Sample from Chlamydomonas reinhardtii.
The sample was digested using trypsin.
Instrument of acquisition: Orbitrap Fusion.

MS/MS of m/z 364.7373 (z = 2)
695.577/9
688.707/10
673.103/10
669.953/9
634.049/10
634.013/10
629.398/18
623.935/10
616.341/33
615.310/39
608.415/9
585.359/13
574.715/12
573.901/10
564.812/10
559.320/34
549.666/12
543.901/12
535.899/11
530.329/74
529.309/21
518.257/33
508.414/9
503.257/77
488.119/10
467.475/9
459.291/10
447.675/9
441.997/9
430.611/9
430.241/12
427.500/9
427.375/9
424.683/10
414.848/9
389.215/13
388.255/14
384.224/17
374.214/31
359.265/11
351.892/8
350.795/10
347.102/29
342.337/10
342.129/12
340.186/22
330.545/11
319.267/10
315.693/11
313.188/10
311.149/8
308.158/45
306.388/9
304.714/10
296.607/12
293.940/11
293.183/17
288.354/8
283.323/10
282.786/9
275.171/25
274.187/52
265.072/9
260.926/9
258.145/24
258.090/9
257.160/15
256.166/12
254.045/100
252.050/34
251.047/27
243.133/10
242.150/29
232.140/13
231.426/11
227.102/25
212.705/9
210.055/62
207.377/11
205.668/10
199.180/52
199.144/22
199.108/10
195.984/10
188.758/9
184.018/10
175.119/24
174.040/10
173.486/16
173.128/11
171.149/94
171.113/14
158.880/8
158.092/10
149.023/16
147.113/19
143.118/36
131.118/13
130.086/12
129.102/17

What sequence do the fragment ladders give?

With m/z 364.7373 and charge 2+, the precursor has a neutral mass of 727.460 Da.

Take water plus a proton (19.018) as the start and read the y series from the C-terminus:
y1 147.113: +128.095 = K
y2 275.171: +128.058 = Q
y3 388.255: +113.084 = L/I
y4 459.291: +71.036 = A
y5 530.329: +71.038 = A
y6 629.398: +99.069 = V
End of the y ladder to MH+: 99.07 = V

The spectrum matches VVAALQK, whose calculated mass is 727.459 Da. Caveat: nothing in these steps tells L from I.

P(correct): 0.99
Marked peaks: 129.102 = y1-H2O, 130.086 = y1-NH3, 147.113 = y1, 171.149 = a2, 199.144 = b2, 257.160 = y2-H2O, 258.145 = y2-NH3, 275.171 = y2, 388.255 = y3, 459.291 = y4, 530.329 = y5, 629.398 = y6